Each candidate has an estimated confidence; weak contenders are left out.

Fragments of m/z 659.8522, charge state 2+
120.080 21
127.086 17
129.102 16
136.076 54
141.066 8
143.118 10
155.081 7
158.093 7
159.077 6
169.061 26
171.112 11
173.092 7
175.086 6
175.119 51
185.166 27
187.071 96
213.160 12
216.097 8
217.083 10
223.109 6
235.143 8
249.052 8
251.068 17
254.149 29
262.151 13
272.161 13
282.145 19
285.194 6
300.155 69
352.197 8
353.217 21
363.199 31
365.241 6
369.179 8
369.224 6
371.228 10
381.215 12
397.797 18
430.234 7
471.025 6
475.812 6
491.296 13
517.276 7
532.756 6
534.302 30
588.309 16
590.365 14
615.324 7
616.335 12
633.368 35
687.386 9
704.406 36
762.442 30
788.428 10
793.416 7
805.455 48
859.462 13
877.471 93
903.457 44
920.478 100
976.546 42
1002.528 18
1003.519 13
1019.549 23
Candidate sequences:
#1 EGLVDTAVK(+43.01)TSR [90%]
Molecular formula: C54H95N17O21 | Monoisotopic mass: 1317.6888 Da | Explained intensity: 57% | Bonds covered: 10 of 11 | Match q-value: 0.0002 | Source protein: DNA-directed RNA polymerase subunit (PTSG_00190, F2TVS2) | Position in protein: 948-959 | Observed mass: 1317.690 Da | Order taken from the database: E1-G2
Explained peaks:
- int. GL-CO, 143.118
- int. TA-H2O, 155.081
- y1-NH3, 158.093
- a2, 159.077
- b2-H2O, 169.061
- int. GL, 171.112
- int. TA, 173.092
- y1, 175.119
- int. LV-CO, 185.166
- b2, 187.071
- int. LV, 213.160
- int. DT, 217.083
- y2, 262.151
- a3, 272.161
- b3-H2O, 282.145
- b3, 300.155
- y3, 363.199
- b4-H2O, 381.215
- y4-NH3, 517.276
- y4, 534.302
- y5, 633.368
- y6, 704.406
- y7-NH3, 788.428
- y7, 805.455
- y8-NH3, 903.457
- y8, 920.478
- y9-NH3, 1002.528
- y9, 1019.549

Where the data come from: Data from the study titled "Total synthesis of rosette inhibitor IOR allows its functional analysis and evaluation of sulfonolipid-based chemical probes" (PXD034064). The proteins underwent trypsin digestion.